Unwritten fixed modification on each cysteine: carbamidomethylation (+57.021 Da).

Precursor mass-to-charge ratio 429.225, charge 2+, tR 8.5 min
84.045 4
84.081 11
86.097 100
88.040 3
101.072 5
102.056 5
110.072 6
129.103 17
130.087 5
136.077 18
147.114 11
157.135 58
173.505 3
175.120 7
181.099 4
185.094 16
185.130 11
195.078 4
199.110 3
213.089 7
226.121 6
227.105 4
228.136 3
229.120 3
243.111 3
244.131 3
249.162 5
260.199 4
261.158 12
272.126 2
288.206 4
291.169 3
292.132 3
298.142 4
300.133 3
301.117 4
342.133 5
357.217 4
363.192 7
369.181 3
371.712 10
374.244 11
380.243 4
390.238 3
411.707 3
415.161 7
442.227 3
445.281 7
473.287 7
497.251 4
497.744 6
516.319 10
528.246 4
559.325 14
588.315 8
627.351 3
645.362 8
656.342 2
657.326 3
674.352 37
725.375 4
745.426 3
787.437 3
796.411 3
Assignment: DPEAALNK
Probability: 99%
Alternatives: -
Mods: none; Monoisotopic mass: 856.4290 Da; Explained intensity: 63%; Protein: Aldehyde reductase YPR1 (YPR1, Q12458); Neutral mass: 856.435 Da
Labelled peaks: y1 +K (147.114), y2 +N (261.158), y3 +L (374.244), y4 +A (445.281), y5 +A (516.319), y6 +E (645.362), y7^2+ +P (371.712), b2 +DP (213.089), b3 +E (342.133), y1-H2O (129.103), y1-NH3 (130.087), y2-NH3 (244.131), y3-NH3 (357.217), y6-H2O (627.351), b2-H2O (195.078), a1 (88.040), a2 (185.094), int AL-CO (157.135), int AL (185.130), int PE-CO (199.110), int PE (227.105), int LN (228.136), int EAA (272.126), int PEA (298.142), int PEAA (369.181), imm(E-H2O) (84.045), imm(K-NH3) (84.081), imm(L/I) (86.097), imm(E) (102.056)
Another precursor seems to contribute: IYQSAHDAINR, charge 3, m/z 429.89; its peaks: y1 (175.120), y4 (473.287), y5 (588.315), y6 (725.375), y7 (796.411)

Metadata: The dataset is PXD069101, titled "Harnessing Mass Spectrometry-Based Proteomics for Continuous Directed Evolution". The sample under study is from Saccharomyces cerevisiae. Recorded for this sample: method: nano C18 LC, Orbitrap Fusion DDA, label-free. Protein digestion was performed with trypsin. The fragmentation method was HCD.